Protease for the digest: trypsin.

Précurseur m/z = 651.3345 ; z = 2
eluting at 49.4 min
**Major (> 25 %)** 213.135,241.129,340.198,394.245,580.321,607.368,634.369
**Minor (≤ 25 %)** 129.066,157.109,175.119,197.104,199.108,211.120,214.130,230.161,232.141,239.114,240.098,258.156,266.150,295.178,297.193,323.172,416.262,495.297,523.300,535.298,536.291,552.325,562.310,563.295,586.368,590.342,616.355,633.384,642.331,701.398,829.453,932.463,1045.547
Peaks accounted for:
y(1) 175.12
y(2) 232.14
y(4) 416.26
y(6) 586.37
y(7) 701.40
y(8) 829.45
y(9) 932.46
y(10) 1045.55
y(1)-H2O 157.11
y(2)-H2O 214.13
b(2)-H2O 239.11
b(2)-NH3 240.10
parent-H2O++ 642.33
Potential peptides:
#1 QQLCQDAVAIGR, 0.90
Chemical formula: C53H92N18O18S; Error: -1.0 ppm; Share of listed intensity explained: 18%; Cleavages seen: 8 of 11; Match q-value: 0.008; Protein: Pyruvate carboxylase (PTSG_12562, F2UEH3); Species: Salpingoeca rosetta; Precursor neutral mass: 1300.654 Da